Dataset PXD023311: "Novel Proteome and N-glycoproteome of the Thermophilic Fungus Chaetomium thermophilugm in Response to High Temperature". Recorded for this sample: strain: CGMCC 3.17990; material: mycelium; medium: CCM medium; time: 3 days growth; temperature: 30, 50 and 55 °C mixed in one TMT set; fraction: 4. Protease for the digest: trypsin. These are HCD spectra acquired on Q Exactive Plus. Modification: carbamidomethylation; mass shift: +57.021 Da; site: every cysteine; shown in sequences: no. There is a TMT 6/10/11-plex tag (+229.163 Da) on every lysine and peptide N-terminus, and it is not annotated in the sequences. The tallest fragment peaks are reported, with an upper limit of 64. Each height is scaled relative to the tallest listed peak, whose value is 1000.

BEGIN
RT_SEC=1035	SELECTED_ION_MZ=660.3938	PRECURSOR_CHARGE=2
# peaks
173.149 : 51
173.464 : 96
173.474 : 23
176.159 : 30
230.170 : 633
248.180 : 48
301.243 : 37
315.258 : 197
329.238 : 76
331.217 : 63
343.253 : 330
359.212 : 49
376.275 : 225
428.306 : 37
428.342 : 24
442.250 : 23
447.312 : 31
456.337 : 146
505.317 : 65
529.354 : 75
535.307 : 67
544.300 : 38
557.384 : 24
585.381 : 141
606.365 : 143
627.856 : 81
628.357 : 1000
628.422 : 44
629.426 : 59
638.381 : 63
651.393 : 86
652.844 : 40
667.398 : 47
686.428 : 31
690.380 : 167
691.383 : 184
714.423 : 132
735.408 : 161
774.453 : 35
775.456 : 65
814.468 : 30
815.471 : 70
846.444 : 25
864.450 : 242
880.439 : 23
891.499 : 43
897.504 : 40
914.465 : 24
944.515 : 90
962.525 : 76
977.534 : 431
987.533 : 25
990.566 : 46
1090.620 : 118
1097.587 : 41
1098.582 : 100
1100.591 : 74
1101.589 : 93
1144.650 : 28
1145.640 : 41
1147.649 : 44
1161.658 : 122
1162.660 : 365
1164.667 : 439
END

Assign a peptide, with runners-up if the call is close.
IIEETEK
ID confidence: fairly high, 85%
Next best: LLEETEK [very low, 10%]
Mass alone cannot separate the I and L versions.

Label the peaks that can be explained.
* 230.17 = tag ion
* 977.53 = y6
* 343.25 = b1
* 864.45 = y5
* 376.28 = y1
* 315.26 = a1
* 735.41 = y4
* 456.34 = b2
* 606.37 = y3
* 585.38 = b3
* 714.42 = b4
* 944.52 = b6
* 651.39 = prec-H2O 2+
* 815.47 = b5
* 505.32 = y2
* 686.43 = a4
* 846.44 = y5-H2O
* 557.38 = a3
* 428.34 = a2

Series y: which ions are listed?
y1, y2, y3, y4, y5 and y6.

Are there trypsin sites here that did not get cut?
None.

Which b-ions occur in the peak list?
b1, b2, b3, b4, b5 and b6.

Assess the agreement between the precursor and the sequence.
Calculated m/z: 660.3948; error: -1.5 ppm.